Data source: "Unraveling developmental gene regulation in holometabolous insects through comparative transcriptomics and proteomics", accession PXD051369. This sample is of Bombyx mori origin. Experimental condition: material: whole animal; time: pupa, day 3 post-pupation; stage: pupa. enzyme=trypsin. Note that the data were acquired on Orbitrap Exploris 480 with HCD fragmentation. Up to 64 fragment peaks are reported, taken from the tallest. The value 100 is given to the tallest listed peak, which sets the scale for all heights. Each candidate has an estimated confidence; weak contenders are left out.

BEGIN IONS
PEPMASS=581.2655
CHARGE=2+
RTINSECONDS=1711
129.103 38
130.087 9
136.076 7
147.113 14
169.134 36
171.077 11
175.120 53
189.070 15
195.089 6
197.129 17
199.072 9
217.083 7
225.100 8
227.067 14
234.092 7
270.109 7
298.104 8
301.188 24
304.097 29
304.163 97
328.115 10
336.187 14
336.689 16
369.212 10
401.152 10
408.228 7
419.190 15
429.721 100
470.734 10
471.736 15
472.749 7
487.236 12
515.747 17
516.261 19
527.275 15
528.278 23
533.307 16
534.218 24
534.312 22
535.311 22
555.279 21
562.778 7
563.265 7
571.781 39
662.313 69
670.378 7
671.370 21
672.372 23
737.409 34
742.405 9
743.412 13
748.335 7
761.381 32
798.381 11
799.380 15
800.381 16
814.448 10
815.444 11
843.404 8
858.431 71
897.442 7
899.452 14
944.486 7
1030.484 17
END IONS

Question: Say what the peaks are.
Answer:
y1 +R 175.120
y2 +E 304.163
y3 +D 419.190
y4 +D 534.218
y5 +K 662.313
y6 +V 761.381
y7 +P 858.431
y7^2 429.721
y8^2 +D 487.236
y9 +G 1030.484
y9^2 515.747
b2 +MG 189.070
b3 +D 304.097
b4 +P 401.152
int PV-CO 169.134
int PV 197.129
int GDP 270.109
int PVKDD 555.279

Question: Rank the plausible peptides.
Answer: MGDPVKDDER
Assignment confidence: 99%